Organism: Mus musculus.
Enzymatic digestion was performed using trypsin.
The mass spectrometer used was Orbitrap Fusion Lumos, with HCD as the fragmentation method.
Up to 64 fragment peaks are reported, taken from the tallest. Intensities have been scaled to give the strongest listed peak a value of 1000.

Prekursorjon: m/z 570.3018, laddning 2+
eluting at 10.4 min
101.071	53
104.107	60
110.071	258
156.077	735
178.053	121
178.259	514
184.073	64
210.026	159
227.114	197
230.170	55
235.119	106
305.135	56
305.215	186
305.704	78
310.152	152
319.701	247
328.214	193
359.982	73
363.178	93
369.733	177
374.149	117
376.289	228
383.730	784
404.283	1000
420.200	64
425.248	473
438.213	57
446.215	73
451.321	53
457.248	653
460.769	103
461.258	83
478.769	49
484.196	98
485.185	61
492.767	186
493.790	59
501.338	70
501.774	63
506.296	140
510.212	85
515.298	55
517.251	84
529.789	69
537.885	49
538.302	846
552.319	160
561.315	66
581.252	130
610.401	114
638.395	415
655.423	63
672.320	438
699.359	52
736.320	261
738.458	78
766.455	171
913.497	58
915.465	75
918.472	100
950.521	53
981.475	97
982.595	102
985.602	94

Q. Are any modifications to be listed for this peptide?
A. Yes. Mods: a TMTpro tag on the N-terminus and oxidation on M5.

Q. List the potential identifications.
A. [TMTpro]-VPHQM[Oxidation]AH, secure

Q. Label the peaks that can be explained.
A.
mz,ion
404.283,b1
538.302,prec-CH4SO(2+)
383.730,b4(2+)
156.077,y1
457.248,b5(2+)
672.320,y6-CH4SO
638.395,b3
736.320,y6
110.071,imm(H)
376.289,a1
227.114,y2
492.767,b6(2+)
305.215,cleaved tag
766.455,b4
310.152,y3-CH4SO
581.252,internal PHQM[Oxidation]A
374.149,y3
610.401,a3
235.119,internal PH
484.196,y4-H2O
363.178,internal PHQ
510.212,internal PHQM[Oxidation]
738.458,a4
501.338,b2
485.185,y4-NH3
913.497,b5
438.213,y4-CH4SO
101.071,imm(Q)